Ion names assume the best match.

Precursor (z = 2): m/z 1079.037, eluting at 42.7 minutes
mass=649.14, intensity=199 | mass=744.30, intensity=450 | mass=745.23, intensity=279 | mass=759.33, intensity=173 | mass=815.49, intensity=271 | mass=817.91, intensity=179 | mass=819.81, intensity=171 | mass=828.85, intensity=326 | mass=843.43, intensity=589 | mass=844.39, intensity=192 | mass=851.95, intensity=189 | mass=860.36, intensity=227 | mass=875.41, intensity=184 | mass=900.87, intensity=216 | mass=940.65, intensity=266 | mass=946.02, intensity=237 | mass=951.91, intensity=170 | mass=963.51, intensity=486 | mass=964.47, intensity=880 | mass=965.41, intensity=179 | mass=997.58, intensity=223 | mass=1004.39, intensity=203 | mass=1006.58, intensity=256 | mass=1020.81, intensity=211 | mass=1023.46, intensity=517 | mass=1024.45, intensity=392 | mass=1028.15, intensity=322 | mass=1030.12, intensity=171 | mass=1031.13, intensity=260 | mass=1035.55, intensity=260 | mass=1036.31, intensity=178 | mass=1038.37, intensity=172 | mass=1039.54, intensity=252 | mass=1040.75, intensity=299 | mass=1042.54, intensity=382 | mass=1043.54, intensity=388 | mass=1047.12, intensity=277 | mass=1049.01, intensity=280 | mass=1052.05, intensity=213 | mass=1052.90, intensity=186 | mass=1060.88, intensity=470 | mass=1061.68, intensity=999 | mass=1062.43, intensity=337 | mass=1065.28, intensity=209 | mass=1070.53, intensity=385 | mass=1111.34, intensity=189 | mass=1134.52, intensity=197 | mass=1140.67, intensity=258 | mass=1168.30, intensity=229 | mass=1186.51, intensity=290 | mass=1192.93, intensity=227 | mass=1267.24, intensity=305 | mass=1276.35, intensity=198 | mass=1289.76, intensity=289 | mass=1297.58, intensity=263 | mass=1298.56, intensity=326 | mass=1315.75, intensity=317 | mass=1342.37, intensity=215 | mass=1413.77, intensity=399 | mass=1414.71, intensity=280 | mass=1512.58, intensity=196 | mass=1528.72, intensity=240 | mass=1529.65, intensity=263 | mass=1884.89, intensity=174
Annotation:
m/z 759.33: y6
m/z 860.36: y7 +T
m/z 1023.46: y8 +Y
m/z 1186.51: y9 +Y
m/z 1413.77: y11 +VK
m/z 1528.72: y12 +D
m/z 828.85: y13^2 +K
m/z 744.30: b7
m/z 843.43: b8 +V
m/z 1134.52: b10 +KY
m/z 1297.58: b11 +Y
m/z 815.49: a8
m/z 745.23: b7 M+1
m/z 844.39: b8 M+1
m/z 1024.45: y8 M+1
m/z 1414.71: y11 M+1
m/z 1529.65: y12 M+1
Suggested sequence: (ac)-AGQSDKDVKYYTLEEIQK (0.90)
Modified residues: acetylation on the N-terminus | Cleavages seen: 8 of 17 | Source protein: Cytochrome b5 (Cyb5a, P56395) | Organism: Mus musculus | Observed mass: 2156.059 Da | Residues the ladder does not order: A1-D5, L13-K18

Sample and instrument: The sample analysed here came from Mus musculus. The proteins were cleaved with trypsin. Source instrument: Orbitrap Fusion ETD. Fragment m/z values are accurate only to about 0.5.